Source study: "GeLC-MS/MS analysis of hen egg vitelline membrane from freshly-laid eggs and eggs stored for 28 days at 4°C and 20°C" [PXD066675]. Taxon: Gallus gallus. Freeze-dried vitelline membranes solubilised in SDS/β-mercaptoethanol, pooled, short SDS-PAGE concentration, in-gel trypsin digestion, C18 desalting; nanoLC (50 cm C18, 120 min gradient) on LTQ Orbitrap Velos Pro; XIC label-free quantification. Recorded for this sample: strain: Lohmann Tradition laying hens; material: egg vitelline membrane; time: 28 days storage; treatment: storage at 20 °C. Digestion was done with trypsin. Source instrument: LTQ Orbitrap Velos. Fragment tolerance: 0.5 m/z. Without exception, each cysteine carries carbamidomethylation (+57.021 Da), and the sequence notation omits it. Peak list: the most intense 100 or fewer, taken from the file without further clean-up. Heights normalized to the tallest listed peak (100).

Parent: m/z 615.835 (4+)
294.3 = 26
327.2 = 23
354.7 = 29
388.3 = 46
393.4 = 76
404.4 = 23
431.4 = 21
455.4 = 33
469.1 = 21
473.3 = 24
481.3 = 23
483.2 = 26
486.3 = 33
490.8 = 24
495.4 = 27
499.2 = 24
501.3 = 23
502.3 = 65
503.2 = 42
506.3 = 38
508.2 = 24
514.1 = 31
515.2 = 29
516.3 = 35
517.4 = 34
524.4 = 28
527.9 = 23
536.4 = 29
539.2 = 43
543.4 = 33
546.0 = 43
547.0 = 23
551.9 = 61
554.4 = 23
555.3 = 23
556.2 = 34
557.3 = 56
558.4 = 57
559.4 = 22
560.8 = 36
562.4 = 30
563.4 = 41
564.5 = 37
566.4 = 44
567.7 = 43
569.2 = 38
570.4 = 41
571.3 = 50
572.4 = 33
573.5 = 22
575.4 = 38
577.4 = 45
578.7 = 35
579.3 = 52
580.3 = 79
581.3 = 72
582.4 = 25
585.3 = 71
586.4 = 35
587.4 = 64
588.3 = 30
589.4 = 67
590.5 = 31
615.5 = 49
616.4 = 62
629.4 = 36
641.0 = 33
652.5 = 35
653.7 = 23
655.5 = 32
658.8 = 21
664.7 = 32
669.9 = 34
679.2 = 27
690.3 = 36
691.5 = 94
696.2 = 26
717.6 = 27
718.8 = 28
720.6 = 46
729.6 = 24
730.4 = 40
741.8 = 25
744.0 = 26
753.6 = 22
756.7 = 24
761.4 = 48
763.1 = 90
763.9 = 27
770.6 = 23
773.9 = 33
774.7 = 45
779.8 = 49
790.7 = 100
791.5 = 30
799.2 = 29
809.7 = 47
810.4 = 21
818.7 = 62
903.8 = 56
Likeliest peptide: NVLQPSSVDSQTAMVLVNAIVFK (confidence 0.99)
Modifications: none | Elemental formula: C109H182N28O34S | Theoretical neutral mass: 2459.3094 Da | Intensity explained: 18% | Bonds covered: 13 of 22 | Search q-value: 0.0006 | Measured neutral mass: 2459.311 Da | Order not shown by the fragments: N1-L3, P5-V8, D9-S10, T12-A13, M14-V15, F22-K23
Peak labels: y2 (294.3), b3 (327.2), y3 (393.4), b4 (455.4), y4 (506.3), y5 (577.4), b11^2+ (578.7), b13^2+ (664.7), y6 (691.5), y13^2+ (717.6), b15^2+ (779.8), y7 (790.7), y15^2+ (818.7), y8 (903.8)